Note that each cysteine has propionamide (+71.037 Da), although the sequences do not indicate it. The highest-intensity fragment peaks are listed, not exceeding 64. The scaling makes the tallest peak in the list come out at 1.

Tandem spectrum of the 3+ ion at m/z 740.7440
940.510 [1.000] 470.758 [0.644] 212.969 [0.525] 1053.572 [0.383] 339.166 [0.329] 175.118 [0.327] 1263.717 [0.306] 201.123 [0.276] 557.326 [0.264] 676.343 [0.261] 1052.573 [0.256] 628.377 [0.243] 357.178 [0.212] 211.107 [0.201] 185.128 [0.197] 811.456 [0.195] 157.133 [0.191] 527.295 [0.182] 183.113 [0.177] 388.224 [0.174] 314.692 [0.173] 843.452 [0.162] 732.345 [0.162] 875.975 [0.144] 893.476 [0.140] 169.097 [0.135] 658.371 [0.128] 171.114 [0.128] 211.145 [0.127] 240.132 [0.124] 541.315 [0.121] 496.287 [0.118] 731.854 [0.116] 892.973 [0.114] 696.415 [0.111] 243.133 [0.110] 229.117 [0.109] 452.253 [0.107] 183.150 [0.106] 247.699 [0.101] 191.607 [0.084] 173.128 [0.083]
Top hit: EVQITEEKPLLPGQTPE[+14.0157]VAK (85%)
Modified residues: methylation on E17; Elemental formula: C99H166N24O33; Calculated mass: 2219.2049 Da; Precursor error: +2.4 ppm; Intensity explained: 53%; Bond coverage: 10 of 19; Protein match: Protein NDRG2 (NDRG2, Q3ZBA8); Residues: 6-25; Taxon: Bos taurus; Observed mass: 2219.210 Da; Residues whose order the peaks leave open: E1-V2, T5-E7, P9-L10, G13-Q14, P16-K20
Ions assigned:
int. VA: 171.11
a2: 201.12
b2-18: 211.11
b2: 229.12
int. E[+14.0157]V: 243.13
b3-18: 339.17
b3: 357.18
b4-18: 452.25
y9^2: 470.76
y10^2: 527.30
y5: 557.33
y6: 658.37
y13^2: 696.42
y8: 843.45
y16^2: 875.98
y9: 940.51
y10: 1053.57
y12: 1263.72

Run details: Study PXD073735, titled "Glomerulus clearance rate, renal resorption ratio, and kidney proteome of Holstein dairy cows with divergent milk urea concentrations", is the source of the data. Sample origin: Bos taurus. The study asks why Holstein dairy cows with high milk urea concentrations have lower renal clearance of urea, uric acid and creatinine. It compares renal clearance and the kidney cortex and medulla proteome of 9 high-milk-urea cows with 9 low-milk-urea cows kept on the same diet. Conditions of this sample: strain: German Holstein; material: kidney cortex and medulla; medium: total mixed ration, 15% crude protein. The sample was digested using trypsin. Instrument used: Q Exactive HF.